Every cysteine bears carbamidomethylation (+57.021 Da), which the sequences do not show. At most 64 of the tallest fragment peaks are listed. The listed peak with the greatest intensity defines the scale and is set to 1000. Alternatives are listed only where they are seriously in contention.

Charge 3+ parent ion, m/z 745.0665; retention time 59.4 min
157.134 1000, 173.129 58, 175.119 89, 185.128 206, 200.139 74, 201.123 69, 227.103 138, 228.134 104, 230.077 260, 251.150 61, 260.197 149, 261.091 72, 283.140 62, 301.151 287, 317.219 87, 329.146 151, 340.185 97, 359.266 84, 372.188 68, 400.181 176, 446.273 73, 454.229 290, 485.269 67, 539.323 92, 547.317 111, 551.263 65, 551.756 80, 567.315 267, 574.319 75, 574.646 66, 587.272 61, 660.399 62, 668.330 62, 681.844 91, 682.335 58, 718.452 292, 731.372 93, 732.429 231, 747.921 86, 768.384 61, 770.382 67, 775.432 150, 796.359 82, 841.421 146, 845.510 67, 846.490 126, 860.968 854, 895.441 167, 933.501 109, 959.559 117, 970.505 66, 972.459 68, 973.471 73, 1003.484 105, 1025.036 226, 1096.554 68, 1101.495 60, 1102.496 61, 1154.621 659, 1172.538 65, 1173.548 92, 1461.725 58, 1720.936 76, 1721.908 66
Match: AIN[Deamidated]GGVPELNIPSHDPYVVIK (prob. 0.85)
Modified residues: deamidation on N3 | Precursor mass error: -0.6 ppm | Bond coverage: 7 of 20 | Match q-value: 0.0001 | Protein match: Uncharacterized protein (PSYICH_LOCUS2310, A0A9P0G453) | Position in protein: 34-54 | Taxon: Psylliodes chrysocephalus | Residues whose order the peaks leave open: A1-I2, N3-V6, P7-E8, L9-I11, P12-D15, P16-V18, I20-K21
Peak annotations: a_2 at 157.134, y_15++ at 860.968, y_10 at 1154.621, y_6 at 718.452, int PELN at 454.229, int PELNI at 567.315, int N[Deamidated]GG at 230.077, y_19++ at 1025.036, b_2 at 185.128, int N[Deamidated]GGV at 329.146, y_2 at 260.197, int PEL at 340.185, y_13++ at 747.921, y_3 at 359.266, y_15 at 1720.936

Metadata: Taxon: Psylliodes chrysocephalus. Sample conditions: material: whole body, adult females (pool of 4). The enzyme used for digestion was trypsin. Instrument and fragmentation method: Q Exactive, HCD.